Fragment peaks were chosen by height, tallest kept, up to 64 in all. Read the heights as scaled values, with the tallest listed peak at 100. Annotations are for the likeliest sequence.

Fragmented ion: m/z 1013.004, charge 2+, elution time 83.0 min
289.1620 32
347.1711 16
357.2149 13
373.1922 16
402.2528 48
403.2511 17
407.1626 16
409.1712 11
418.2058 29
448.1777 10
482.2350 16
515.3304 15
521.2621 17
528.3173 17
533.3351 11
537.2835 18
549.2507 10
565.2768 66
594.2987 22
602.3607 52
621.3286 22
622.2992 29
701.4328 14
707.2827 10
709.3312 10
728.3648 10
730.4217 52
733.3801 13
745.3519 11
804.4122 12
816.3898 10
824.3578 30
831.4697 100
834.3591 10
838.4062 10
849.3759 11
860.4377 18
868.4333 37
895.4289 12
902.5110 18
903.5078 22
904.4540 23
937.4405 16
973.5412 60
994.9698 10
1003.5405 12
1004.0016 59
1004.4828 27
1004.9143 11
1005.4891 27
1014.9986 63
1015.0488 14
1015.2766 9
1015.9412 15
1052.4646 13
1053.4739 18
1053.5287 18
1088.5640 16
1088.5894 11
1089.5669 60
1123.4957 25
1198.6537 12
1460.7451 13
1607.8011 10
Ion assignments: 289.1620 [y(2)+ +NR], 515.3304 [y(4)+ +LL], 602.3607 [y(5)+ +S], 730.4217 [y(6)+ +Q], 831.4697 [y(7)+ +T], 902.5110 [y(8)+ +A], 973.5412 [y(9)+ +A], 1088.5640 [y(10)+ +D], 1460.7451 [y(14)+], 1607.8011 [y(15)+ +F], 804.4122 [y(15)++], 868.4333 [y(16)++ +Q], 418.2058 [b(4)+], 565.2768 [b(5)+ +F], 622.2992 [b(6)+ +G], 709.3312 [b(7)+ +S], 824.3578 [b(8)+ +D], 937.4405 [b(9)+ +L], 1052.4646 [b(10)+ +D], 1123.4957 [b(11)+ +A], 537.2835 [a(5)+], 1004.0016 [precursor-H2O++], 1004.4828 [precursor-NH3++], 347.1711 [int. FAQ]
Interpretation: AFAQFGSDLDAATQSLLNR (prob. 0.99)
Modifications: none | Molecular formula: C88H137N25O30 | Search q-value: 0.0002 | Precursor neutral mass: 2023.993 Da

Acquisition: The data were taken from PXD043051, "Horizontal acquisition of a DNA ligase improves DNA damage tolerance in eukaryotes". Taxon: Adineta vaga. Sample details: material: whole animal soluble protein extract. The enzyme used for digestion was trypsin. Data acquired on timsTOF Pro.